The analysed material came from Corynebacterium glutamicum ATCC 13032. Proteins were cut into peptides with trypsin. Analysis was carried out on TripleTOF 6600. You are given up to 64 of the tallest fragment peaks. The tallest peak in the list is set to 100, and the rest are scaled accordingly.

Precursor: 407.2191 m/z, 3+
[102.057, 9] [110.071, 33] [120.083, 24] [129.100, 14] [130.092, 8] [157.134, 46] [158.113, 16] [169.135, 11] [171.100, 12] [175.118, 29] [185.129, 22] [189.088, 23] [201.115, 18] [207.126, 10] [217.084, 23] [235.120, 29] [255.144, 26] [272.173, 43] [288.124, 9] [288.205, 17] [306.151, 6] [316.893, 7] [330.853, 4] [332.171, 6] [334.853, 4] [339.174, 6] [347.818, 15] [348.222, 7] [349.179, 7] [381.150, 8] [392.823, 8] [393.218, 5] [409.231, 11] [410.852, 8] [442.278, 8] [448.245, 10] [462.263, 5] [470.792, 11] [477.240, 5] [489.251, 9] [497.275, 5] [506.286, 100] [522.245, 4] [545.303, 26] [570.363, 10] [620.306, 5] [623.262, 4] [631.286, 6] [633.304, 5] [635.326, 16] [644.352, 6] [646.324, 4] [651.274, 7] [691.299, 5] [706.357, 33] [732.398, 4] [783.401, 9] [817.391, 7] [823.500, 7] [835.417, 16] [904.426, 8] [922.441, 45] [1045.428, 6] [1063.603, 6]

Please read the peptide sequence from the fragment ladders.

The 3+ precursor ion, m/z 407.2191, has neutral mass 1218.635 Da.

Reading the y ions from the C-terminus, with water plus a proton (19.018) as the start:
y1 175.118: +156.100 = R
y2 272.173: +97.055 = P
y3 409.231: +137.058 = H
y4 506.286: +97.055 = P
y5 635.326: +129.040 = E
y6 706.357: +71.031 = A
y7 835.417: +129.060 = E
y8 922.441: +87.024 = S
Delta (MH+ - last y): 297.20 = a gap, left open

Putting the steps together: <297.20>SEAEPHPR. This is not a full sequence.

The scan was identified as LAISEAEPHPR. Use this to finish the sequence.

The gap of 297.20 is LAI, calculated 297.205.
The peptide's calculated mass is 1218.636 Da.

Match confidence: 99%
Peak labels:
110.07	immonium H
157.13	a(2)
175.12	y(1)
185.13	b(2)
189.09	int. SE-CO
207.13	int. PH-CO
217.08	int. SE
235.12	int. PH
255.14	y(2)-NH3
272.17	y(2)
332.17	int. PHP
409.23	y(3)
489.25	y(4)-NH3
506.29	y(4)
635.33	y(5)
706.36	y(6)
817.39	y(7)-H2O
835.42	y(7)
904.43	y(8)-H2O
922.44	y(8)